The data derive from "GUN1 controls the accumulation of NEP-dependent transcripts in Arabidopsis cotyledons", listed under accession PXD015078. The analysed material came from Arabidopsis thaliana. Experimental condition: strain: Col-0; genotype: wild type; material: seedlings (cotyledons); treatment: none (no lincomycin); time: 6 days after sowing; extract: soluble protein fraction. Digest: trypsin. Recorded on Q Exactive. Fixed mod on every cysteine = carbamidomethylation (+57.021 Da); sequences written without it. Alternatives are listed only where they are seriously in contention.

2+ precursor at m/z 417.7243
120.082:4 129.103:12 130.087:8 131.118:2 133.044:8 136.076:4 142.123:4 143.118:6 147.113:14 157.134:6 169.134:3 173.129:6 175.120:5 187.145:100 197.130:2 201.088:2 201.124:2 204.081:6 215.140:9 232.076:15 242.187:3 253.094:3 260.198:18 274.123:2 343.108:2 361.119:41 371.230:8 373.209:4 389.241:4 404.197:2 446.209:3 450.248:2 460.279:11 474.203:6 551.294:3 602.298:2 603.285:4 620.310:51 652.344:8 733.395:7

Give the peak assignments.
147.113 = y1, 260.198 = y2, 389.241 = y3, 460.279 = y4, 620.310 = y5, 733.395 = y6, 215.140 = b2, 446.209 = b4, 129.103 = y1-H2O, 130.087 = y1-NH3, 242.187 = y2-H2O, 371.230 = y3-H2O, 602.298 = y5-H2O, 603.285 = y5-NH3, 197.130 = b2-H2O, 187.145 = a2, 201.088 = AE internal, 204.081 = CA-CO internal, 232.076 = CA internal, 274.123 = LC internal, 343.108 = CAE-H2O internal, 361.119 = CAE internal, 474.203 = LCAE internal, 133.044 = imm C(cam)

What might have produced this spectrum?
TLCAELK (0.99)

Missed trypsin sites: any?
Missed sites: 0.